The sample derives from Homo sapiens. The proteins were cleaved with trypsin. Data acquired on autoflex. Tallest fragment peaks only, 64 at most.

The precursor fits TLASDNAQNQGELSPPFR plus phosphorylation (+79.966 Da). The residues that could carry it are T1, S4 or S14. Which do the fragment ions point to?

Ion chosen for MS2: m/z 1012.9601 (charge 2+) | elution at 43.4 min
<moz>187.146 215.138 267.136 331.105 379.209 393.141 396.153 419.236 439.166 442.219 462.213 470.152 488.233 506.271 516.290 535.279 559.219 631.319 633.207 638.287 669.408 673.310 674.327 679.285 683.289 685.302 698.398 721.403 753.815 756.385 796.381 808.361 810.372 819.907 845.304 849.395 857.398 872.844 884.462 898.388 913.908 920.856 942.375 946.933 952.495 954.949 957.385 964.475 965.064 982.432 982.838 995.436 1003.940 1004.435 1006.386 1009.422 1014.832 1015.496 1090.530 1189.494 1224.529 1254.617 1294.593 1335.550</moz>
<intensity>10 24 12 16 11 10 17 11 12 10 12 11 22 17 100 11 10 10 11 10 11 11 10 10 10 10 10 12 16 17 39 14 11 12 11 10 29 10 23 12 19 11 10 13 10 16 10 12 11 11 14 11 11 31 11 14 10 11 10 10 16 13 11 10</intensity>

Site assignment: S14 (TLASDNAQNQGELS(+79.97)PPFR). The site that agrees with b5 at 488.233, y6 at 796.381 and y10 at 1224.529 is S14 and not S4. The fragment evidence, b2 at 215.138, b5 at 488.233 and y6 at 796.381, agrees with S14 but not with T1.

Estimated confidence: 99%
Identified fragments: a2 (187.15), b2 (215.14), y3 (419.24), b5 (488.23), y4 (516.29), b7 (673.31), y5 (683.29), y6-H3PO4 (698.40), y6 (796.38), y8-H3PO4 (884.46), b9-NH3 (898.39), y8 (982.43), prec-H2O(2+) (1003.94), prec-NH3(2+) (1004.44), y10 (1224.53), y11-H3PO4 (1254.62), y11-NH3 (1335.55)